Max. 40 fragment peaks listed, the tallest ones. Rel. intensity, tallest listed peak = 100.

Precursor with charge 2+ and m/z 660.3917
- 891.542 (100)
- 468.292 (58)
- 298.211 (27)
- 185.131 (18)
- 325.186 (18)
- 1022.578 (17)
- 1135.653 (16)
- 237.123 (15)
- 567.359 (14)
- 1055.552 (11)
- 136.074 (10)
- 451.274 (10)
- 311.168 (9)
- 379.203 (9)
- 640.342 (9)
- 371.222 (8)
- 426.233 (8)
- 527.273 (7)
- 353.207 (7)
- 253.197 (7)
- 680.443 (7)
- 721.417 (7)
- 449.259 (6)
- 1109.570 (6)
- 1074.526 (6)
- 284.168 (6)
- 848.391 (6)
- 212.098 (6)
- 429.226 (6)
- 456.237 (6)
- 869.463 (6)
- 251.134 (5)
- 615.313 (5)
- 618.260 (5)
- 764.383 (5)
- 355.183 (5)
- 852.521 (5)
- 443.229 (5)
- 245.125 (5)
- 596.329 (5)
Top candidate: AIIMPNLVPPVR, highly likely
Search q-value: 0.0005
Precursor neutral mass: 1318.769 Da
Fragment matches:
y4	468.29
y5	567.36
y6	680.44
y8	891.54
y9	1022.58
y10	1135.65
b2	185.13
b3	298.21
b6	640.34
y4-NH3	451.27
int(PNL)	325.19

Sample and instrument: Native proteomes of marine sediment microbial communities from sites along a latitudinal temperature gradient were analysed by shotgun proteomics. The study asks whether enzyme thermal adaptation to habitat temperature (mean annual temperature and variability) explains microbiome thermal plasticity. Conditions of this sample: organism: marine sediment microbial community; material: marine sediment proteome. The protein sample was treated with trypsin for digestion. For these measurements the instrument was TripleTOF 5600.